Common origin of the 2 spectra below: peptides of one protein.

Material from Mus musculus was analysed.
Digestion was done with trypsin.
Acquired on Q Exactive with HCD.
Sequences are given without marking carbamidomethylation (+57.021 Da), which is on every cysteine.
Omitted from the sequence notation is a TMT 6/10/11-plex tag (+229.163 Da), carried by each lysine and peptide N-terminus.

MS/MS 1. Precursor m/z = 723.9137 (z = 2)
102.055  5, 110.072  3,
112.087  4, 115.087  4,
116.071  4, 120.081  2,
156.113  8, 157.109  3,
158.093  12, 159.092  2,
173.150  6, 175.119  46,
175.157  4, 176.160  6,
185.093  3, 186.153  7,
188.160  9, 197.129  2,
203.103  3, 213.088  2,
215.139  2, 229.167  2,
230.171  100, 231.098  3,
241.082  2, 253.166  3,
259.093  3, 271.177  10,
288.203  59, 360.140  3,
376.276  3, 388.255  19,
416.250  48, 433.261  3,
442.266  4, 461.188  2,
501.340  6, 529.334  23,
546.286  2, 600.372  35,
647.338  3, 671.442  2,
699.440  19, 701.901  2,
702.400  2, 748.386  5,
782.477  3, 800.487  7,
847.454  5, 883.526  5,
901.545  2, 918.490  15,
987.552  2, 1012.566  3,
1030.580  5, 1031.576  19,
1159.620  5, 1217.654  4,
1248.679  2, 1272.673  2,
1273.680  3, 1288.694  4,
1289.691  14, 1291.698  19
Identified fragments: 175.12 y1 +R, 288.20 y2 +I, 546.29 y4 +EE, 647.34 y5 +T, 748.39 y6 +T, 847.45 y7 +V, 918.49 y8 +A, 1031.58 y9 +I, 416.25 b1 +W, 529.33 b2 +I, 600.37 b3 +A, 699.44 b4 +V, 800.49 b5 +T, 1030.58 b7 +TE, 1159.62 b8 +E, 157.11 y1-H2O, 158.09 y1-NH3, 271.18 y2-NH3, 782.48 b5-H2O, 883.53 b6-H2O, 1012.57 b7-H2O, 388.26 a1, 501.34 a2, 671.44 a4, 185.09 internal TT-H2O, 203.10 internal TT, 213.09 internal TE-H2O, 231.10 internal TE, 241.08 internal EE-H2O, 259.09 internal EE, 360.14 internal TEE, 461.19 internal TTEE, 102.06 immonium E, 112.09 immonium R-NH3, 159.09 immonium W, 230.17 tag ion
Hits: {"WIAVTTEEIR": "confident"}

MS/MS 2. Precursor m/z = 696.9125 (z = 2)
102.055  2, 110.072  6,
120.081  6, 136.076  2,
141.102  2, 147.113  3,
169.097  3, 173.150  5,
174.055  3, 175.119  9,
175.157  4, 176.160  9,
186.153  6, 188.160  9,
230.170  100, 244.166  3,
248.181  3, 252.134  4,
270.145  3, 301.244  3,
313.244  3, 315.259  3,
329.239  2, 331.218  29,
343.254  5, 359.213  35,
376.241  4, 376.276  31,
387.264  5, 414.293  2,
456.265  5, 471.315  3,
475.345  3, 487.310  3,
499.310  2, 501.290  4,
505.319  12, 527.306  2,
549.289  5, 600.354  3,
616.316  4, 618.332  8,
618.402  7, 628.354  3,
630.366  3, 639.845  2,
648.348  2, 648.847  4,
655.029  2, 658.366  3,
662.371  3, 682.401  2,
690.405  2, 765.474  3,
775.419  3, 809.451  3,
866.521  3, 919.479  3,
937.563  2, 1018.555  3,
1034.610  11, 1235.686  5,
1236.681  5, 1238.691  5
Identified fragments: 376.28 y1 +K, 505.32 y2 +E, 618.40 y3 +I, 765.47 y4 +F, 866.52 y5 +T, 937.56 y6 +A, 1034.61 y7 +P, 359.21 b1 +E, 456.27 b2 +P, 527.31 b3 +A, 628.35 b4 +T, 775.42 b5 +F, 487.31 y2-H2O, 331.22 a1, 499.31 a3, 600.35 a4, 252.13 internal PAT-H2O, 270.15 internal PAT, 102.06 immonium E, 120.08 immonium F, 230.17 tag ion
Hits: {"EPATFIEK": "confident"}

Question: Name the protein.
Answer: Titin (Ttn, A2ASS6).